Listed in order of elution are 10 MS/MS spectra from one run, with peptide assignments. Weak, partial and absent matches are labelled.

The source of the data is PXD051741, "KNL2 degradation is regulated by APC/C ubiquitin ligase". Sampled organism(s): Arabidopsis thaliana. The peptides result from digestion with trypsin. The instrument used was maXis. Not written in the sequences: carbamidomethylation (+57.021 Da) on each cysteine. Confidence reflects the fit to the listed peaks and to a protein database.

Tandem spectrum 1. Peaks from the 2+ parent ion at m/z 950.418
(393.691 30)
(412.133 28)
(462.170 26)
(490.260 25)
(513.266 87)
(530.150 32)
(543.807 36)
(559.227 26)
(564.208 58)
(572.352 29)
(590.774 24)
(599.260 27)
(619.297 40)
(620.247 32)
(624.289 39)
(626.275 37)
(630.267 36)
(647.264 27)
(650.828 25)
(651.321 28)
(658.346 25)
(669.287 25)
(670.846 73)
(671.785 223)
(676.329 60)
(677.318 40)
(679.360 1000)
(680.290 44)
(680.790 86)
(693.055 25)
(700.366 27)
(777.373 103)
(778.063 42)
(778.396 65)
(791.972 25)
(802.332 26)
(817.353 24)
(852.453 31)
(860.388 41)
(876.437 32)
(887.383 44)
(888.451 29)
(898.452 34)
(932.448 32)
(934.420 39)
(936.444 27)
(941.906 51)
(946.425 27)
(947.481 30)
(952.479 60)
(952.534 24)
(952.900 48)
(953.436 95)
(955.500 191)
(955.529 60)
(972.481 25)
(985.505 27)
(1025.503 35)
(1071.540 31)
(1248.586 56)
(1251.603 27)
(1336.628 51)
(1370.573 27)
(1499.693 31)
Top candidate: GDNNYSSTNAVTGESVER
Estimated probability: 90%
Formula: C75H118N24O34 | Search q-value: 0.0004
Peak identities:
  777.373 y7
  676.329 y6
  564.208 b5
  1336.628 y13
  941.906 p-NH3^2+
  619.297 y5
  876.437 y8
  1499.693 y14
  947.481 y9
  490.260 y4

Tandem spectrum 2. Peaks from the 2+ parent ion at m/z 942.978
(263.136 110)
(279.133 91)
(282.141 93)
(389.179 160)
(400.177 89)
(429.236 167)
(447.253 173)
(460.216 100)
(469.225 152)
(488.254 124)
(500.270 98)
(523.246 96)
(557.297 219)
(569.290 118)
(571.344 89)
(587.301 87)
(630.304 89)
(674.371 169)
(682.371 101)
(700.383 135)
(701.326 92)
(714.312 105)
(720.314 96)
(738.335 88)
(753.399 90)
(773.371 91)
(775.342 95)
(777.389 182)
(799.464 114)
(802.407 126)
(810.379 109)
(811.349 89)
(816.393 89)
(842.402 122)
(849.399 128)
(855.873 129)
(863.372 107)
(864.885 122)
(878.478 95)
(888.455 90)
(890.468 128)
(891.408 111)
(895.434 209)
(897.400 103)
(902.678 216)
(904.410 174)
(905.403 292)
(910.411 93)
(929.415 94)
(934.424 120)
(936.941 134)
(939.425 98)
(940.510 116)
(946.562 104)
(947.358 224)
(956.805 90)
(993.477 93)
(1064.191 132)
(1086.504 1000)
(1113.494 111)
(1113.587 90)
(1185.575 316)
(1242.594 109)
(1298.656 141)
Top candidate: ETVVSAIVPVDEVEENR
Estimated probability: 90%
Formula: C80H133N21O31 | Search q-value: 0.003
Peak identities:
  1086.504 y9
  1185.575 y10
  429.236 b4
  1298.656 y11
  700.383 b7
  569.290 b6-H2O
  799.464 b8
  682.371 b7-H2O
  587.301 b6

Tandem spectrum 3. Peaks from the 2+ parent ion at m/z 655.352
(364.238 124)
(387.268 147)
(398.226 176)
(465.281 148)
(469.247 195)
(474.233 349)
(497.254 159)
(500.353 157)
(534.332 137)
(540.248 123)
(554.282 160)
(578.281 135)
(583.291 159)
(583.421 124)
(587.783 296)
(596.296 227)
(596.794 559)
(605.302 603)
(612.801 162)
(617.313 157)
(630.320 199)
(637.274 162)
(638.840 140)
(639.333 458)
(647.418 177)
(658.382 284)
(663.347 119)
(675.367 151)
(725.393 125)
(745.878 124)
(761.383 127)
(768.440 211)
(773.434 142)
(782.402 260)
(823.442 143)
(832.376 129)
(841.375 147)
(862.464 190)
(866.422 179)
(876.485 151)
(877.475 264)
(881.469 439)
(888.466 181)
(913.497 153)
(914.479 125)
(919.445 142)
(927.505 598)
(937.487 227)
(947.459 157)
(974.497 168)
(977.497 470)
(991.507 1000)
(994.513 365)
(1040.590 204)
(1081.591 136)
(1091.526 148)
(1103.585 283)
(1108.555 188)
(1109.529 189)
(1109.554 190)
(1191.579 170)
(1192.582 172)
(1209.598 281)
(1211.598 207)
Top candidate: DISLVSFQSVSK
Estimated probability: 90%
Formula: C58H96N14O20 | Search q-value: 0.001
Peak identities:
  977.497 b9
  881.469 y8
  782.402 y7
  1081.591 y10

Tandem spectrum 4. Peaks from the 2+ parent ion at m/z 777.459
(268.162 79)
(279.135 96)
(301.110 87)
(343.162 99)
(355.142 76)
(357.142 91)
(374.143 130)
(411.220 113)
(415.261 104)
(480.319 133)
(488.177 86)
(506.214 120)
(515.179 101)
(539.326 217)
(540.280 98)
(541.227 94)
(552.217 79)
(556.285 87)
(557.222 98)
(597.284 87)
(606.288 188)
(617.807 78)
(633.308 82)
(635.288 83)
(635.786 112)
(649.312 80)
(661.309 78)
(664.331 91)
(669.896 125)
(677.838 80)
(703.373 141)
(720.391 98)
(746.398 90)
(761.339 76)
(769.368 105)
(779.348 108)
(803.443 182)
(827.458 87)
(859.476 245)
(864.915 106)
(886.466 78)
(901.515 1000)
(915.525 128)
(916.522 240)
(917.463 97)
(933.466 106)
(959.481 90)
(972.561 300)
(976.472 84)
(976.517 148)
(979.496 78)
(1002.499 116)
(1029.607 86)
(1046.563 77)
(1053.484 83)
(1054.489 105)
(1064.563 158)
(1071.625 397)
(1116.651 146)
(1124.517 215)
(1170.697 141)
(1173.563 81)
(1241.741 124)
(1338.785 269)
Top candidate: SKPAVVILIDELEK
Estimated probability: 99%
Formula: C71H124N16O22 | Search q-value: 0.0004
Peak identities:
  1071.625 y9
  972.561 y8
  1338.785 y12
  859.476 y7
  1170.697 y10
  480.319 int PAVVI
  669.896 y12^2+
  1241.741 y11
  746.398 y6
  633.308 y5

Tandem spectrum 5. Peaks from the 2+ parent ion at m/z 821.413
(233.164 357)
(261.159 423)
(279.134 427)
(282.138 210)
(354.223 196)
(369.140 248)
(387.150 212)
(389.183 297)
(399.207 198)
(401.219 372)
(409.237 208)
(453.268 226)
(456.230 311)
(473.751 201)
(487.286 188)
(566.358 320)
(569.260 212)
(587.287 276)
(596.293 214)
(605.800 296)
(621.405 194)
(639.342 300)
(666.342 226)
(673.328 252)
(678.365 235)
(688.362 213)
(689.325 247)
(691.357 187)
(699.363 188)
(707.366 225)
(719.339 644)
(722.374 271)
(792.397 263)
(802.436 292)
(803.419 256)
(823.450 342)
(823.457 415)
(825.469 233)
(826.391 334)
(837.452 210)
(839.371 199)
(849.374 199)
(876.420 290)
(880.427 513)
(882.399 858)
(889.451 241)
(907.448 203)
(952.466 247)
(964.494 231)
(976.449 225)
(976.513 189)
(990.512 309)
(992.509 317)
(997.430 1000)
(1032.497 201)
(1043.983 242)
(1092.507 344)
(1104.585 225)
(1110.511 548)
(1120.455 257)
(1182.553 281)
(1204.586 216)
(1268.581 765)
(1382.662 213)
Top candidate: FLLSALDYPCDSIK
Estimated probability: 90%
Formula: C75H116N16O23S | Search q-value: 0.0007
Peak identities:
  997.430 y8
  882.399 y7
  1268.581 y11
  719.339 y6
  1110.511 y9
  261.159 b2
  233.164 a2
  1092.507 y9-H2O

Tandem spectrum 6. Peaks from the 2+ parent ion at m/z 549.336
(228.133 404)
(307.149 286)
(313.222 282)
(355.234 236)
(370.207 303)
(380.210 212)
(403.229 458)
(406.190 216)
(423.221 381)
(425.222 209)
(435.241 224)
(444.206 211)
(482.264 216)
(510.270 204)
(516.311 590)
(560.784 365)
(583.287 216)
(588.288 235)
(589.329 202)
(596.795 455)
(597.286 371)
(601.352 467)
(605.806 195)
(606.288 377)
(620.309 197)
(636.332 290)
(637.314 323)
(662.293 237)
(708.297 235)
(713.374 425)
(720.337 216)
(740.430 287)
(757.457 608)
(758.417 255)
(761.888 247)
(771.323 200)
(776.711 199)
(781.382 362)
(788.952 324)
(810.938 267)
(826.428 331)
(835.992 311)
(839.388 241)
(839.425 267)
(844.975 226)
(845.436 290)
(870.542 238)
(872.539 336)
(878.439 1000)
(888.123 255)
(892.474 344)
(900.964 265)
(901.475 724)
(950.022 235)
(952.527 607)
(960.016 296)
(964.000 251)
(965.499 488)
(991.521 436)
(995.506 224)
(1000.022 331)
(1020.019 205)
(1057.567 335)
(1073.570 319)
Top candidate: GGILQLLIDR
Estimated probability: 90%
Formula: C49H88N14O14 | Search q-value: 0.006
Peak identities:
  757.457 y6
  516.311 y4
  403.229 y3
  228.133 b3
  740.430 y6-NH3
  870.542 y7

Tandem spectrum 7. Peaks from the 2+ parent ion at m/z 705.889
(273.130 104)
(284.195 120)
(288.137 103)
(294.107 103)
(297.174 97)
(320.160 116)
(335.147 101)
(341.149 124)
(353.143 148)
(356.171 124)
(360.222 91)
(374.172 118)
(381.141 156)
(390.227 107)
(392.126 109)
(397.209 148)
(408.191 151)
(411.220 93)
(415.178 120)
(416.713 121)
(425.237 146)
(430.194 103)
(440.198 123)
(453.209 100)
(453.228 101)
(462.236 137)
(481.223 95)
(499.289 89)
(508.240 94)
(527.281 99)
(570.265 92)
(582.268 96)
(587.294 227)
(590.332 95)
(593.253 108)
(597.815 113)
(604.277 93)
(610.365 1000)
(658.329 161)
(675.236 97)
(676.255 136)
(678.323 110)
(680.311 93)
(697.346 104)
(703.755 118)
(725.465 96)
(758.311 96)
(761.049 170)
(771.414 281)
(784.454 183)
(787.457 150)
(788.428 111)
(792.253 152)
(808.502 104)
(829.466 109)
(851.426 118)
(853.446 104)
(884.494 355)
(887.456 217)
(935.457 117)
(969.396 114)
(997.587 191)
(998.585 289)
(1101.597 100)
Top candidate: GGEGLLLIAPWER
Estimated probability: 90%
Formula: C65H103N17O18 | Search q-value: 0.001
Peak identities:
  884.494 y7
  771.414 y6
  587.294 y4
  997.587 y8
  658.329 y5
  527.281 b6
  570.265 y4-NH3
  499.289 y8^2+

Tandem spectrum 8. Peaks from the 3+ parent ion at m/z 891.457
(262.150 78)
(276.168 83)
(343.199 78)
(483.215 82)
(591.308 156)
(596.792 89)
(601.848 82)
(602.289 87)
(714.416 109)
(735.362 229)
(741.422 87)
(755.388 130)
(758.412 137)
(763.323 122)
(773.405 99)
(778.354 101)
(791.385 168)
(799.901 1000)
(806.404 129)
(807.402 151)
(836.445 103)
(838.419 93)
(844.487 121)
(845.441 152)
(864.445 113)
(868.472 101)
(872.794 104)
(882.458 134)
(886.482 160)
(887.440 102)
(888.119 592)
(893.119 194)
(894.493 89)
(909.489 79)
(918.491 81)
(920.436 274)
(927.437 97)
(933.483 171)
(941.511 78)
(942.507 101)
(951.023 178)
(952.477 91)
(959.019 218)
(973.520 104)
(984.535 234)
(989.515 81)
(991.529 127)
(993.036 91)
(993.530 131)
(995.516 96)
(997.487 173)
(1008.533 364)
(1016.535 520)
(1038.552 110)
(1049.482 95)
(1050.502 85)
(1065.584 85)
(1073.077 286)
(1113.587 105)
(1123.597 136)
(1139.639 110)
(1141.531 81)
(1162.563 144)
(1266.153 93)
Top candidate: VTAATLSELSTPPELLENAGSLSDTR
Estimated probability: 45%
Close rivals: VTAATISELSTPPELLENAGSLSDTR (prob. 45%)
Peak identities for the leading candidate:
  799.901 y15^2+
  920.436 y9
  735.362 y7
  791.385 y15-NH3^2+
  886.482 b9
  591.308 y5
  1162.563 y11
  755.388 b8-H2O
  806.404 y8
  973.520 b10
  868.472 b9-H2O
  773.405 b8
  1049.482 y10
  276.168 y2
  343.199 b4

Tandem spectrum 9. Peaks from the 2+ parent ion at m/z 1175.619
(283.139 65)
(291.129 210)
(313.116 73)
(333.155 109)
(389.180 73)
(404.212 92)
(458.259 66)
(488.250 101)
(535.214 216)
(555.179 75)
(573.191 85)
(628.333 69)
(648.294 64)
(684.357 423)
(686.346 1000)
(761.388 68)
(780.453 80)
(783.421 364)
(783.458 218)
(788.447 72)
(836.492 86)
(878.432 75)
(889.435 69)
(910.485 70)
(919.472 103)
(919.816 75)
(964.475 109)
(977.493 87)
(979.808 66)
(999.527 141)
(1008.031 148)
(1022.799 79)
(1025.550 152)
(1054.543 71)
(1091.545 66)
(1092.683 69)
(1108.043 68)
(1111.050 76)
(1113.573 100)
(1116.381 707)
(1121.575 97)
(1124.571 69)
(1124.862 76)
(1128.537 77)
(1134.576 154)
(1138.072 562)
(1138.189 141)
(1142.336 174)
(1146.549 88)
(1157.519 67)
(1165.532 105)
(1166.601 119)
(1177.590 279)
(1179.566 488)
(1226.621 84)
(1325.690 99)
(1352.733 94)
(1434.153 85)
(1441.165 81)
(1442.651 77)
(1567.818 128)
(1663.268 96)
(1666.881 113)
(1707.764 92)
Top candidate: IANETVELQDLVEIVPEPVDK
Estimated probability: 90%
Formula: C104H172N24O37 | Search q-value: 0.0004
Peak identities:
  684.357 y6
  783.421 y7
  1025.550 y9
  1567.818 b14
  1166.601 p-H2O^2+
  1666.881 b15
  1325.690 b12
  1352.733 y12
  1226.621 b11
  628.333 b6
  458.259 y4

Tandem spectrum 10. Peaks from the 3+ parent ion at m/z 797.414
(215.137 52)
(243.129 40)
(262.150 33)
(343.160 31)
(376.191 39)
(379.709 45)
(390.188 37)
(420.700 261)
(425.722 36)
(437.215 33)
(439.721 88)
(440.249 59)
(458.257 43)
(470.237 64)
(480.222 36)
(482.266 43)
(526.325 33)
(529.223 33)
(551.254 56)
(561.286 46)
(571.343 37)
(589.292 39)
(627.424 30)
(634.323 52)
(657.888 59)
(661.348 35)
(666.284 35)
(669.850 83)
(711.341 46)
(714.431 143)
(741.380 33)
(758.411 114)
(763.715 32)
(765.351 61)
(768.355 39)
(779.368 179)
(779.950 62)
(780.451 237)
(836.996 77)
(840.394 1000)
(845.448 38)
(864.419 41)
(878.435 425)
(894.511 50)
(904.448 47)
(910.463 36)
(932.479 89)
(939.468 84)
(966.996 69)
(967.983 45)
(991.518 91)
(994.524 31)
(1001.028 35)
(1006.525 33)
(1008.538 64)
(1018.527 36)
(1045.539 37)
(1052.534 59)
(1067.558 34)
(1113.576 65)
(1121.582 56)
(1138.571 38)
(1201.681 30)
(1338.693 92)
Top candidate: LTGSVLSSFLDFALVPGSEAHSR
Estimated probability: 90%
Formula: C107H168N28O34 | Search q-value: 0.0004
Peak identities:
  840.394 y8
  420.700 y8^2+
  1338.693 b13
  939.468 y9
  966.996 y18^2+
  470.237 y9^2+
  1052.534 y10
  440.249 b5-H2O
  215.137 b2
  458.257 b5
  571.343 b6
  910.463 y17^2+
  741.380 y14-NH3^2+
  262.150 y2